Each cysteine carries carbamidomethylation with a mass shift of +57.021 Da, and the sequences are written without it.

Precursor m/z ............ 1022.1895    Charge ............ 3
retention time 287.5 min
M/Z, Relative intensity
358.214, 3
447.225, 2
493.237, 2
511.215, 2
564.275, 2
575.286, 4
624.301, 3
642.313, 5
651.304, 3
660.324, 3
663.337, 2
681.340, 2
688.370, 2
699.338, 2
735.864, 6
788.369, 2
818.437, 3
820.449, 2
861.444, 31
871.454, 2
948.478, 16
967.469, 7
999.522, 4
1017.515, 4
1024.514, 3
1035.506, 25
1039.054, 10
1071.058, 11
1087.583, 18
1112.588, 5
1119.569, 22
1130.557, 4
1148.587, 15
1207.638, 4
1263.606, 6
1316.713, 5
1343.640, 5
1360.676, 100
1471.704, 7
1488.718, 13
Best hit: SAETGTLPLFLPSYVQPDLSSPLSASSSGR (0.90)
Mods: none | Calculated mass: 3063.5401 Da | Error: +2.2 ppm | Bond coverage: 12 of 29 | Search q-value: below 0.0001 | Order not shown by the fragments: S1-L7, P8-F10, L11-V15, P22-L23, S26-R30
Interpreted peaks: y(14) (1360.676), y(9) (861.444), y(11) (1035.506), y(10) (948.478), y(12) (1148.587), y(15) (1488.718), y(15)-17 (1471.704), y(13) (1263.606), y(15)-18(2+) (735.864), b(7)-18 (642.313), b(11)-18 (1112.588), y(14)-17 (1343.640), b(10) (1017.515), internal PSYVQ (575.286), b(10)-18 (999.522), y(20)(2+) (1024.514), y(7) (651.304), internal PLF (358.214), b(7) (660.324), y(6) (564.275), y(5) (493.237), internal PSYV (447.225)

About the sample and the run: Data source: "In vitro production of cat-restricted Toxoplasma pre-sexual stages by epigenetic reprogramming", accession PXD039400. Organisms in this study: Homo sapiens and Toxoplasma gondii RH. Sample details: strain: RH AP2XII-1 mAID / AP2XI-2 mAID; material: infected human foreskin fibroblast cells; genotype: AP2XII-1 and AP2XI-2 conditional double knockdown (auxin-inducible degron); treatment: indole-3-acetic acid (AP2 depletion); time: 48 h; medium: DMEM with 10% fetal bovine serum. Protease for the digest: trypsin. Analysis was carried out on Q Exactive HF.